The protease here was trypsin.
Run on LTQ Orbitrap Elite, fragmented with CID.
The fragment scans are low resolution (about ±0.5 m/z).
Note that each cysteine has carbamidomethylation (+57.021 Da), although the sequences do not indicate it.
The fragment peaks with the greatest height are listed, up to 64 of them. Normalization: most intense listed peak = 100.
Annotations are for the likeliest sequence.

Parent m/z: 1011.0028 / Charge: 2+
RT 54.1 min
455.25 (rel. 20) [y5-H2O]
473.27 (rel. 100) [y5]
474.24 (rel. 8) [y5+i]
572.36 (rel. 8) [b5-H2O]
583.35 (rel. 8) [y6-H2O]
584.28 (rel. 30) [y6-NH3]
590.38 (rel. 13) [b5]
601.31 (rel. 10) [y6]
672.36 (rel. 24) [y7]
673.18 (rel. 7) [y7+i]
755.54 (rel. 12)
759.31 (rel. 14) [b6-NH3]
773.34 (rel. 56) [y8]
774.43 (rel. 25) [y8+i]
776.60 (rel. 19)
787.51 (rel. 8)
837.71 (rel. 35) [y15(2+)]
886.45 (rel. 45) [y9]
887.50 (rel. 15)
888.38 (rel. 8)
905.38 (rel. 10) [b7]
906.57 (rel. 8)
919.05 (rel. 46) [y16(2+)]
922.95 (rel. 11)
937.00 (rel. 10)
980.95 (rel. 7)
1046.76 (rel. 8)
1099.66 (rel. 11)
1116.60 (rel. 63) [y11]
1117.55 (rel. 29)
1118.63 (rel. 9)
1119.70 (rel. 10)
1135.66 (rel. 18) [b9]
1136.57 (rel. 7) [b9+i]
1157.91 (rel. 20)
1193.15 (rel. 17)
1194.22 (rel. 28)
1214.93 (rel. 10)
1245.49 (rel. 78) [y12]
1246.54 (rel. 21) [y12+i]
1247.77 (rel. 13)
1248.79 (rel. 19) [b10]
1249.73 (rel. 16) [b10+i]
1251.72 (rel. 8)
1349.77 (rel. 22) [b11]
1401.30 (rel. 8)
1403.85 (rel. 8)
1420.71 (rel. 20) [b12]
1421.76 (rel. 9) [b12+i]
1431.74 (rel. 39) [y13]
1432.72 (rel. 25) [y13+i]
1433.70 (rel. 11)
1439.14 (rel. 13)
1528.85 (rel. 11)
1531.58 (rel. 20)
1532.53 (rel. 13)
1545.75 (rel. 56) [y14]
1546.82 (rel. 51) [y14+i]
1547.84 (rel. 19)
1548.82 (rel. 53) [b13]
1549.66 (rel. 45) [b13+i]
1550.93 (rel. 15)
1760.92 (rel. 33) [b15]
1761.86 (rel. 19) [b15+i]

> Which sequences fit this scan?
IAYKNWETEITAQPDGGK - 99%

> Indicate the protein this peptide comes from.
Tetranectin (CLEC3B, P05452), residues 152 to 169.